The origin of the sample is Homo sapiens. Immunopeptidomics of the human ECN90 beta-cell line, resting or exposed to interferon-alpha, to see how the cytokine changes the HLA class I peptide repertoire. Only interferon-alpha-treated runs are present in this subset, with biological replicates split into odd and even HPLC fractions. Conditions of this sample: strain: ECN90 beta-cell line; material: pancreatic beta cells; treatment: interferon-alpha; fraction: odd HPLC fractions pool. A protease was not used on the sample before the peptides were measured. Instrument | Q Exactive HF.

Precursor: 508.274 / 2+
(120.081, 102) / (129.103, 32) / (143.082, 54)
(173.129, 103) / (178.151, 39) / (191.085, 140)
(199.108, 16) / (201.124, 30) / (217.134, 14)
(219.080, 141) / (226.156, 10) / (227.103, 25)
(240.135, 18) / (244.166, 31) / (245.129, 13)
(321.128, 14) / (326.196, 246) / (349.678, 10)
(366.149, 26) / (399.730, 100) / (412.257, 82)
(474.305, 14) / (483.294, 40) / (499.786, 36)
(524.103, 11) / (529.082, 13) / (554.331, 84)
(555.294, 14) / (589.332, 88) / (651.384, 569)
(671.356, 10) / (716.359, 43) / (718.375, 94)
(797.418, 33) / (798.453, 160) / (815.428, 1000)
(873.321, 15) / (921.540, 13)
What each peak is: a2 = 173.129 | b2 = 201.124 | y4 = 474.305 | y5 = 589.332 | y6 = 718.375 | y7-H2O = 797.418 | y7 = 815.428
Best candidate: SLPEDTVRV
Posterior probability: 99%
Alternative assignments: none
Modifications: none
Elemental formula: C43H74N12O16
Monoisotopic mass: 1014.5346 Da
Explained intensity: 39%
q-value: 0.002
Source protein: Paired box protein Pax-4 (PAX4, O43316)
Position in protein: 208-216
Organism: Homo sapiens
Order not fixed by the main ion series: S1-L2, T6-V9